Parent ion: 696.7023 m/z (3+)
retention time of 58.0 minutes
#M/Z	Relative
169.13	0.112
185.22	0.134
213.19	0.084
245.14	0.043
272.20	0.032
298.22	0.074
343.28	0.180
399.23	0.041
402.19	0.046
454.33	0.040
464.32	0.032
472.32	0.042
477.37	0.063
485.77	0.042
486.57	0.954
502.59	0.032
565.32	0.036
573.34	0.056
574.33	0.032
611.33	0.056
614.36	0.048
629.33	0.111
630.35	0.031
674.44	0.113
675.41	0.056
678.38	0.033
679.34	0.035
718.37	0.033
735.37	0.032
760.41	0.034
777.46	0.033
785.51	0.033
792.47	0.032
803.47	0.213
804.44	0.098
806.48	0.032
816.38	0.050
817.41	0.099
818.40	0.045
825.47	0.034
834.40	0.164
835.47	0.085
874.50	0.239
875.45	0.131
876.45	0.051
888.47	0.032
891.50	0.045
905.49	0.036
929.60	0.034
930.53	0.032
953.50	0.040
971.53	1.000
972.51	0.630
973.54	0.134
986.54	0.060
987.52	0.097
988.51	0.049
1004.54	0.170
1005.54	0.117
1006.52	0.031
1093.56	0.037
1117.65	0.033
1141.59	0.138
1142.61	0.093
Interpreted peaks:
- y3, 343.28
- y4, 472.32
- y5, 573.34
- y6, 674.44
- y7, 803.47
- y8, 874.50
- y9, 971.53
- y9++, 486.57
- y11, 1141.59
- b2, 213.19
- b6, 614.36
- b7, 777.46
- b8, 834.40
- b10, 1004.54
- b11, 1117.65
- y4-H2O, 454.33
- y7-H2O, 785.51
- y9-H2O, 953.50
- b7-NH3, 760.41
- b8-H2O, 816.38
- b8-NH3, 817.41
- b10-NH3, 987.52
- a2, 185.22
- a8, 806.48
- y6 M+1, 675.41
- y7 M+1, 804.44
- b8-NH3 M+1, 818.40
- b8 M+1, 835.47
- y8 M+1, 875.45
- y9 M+1, 972.51
- b10-NH3 M+1, 988.51
- b10 M+1, 1005.54
- y11 M+1, 1142.61
Assignment: VLASNEYGIGLPAETTEPVK (confident, 99%)
Chemical formula: C93H150N22O32
Monoisotopic mass: 2087.0787 Da
Intensity explained: 78%
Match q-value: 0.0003
From protein: Titin (TTN, Q8WZ42)
Location: 26199-26218
Precursor neutral mass: 2087.085 Da
Order not fixed by the main ion series: V1-L2, A3-E6, P18-K20

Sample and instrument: This one is from Homo sapiens. Sample conditions: material: skeletal muscle biopsy; clinical group: healthy (no neuromuscular disorder); extract: whole tissue protein lysate, tryptic digest. Proteins were proteolysed with trypsin. Precursors were fragmented using HCD; instrument: Orbitrap Fusion Lumos. Fragment m/z values are accurate only to about 0.5.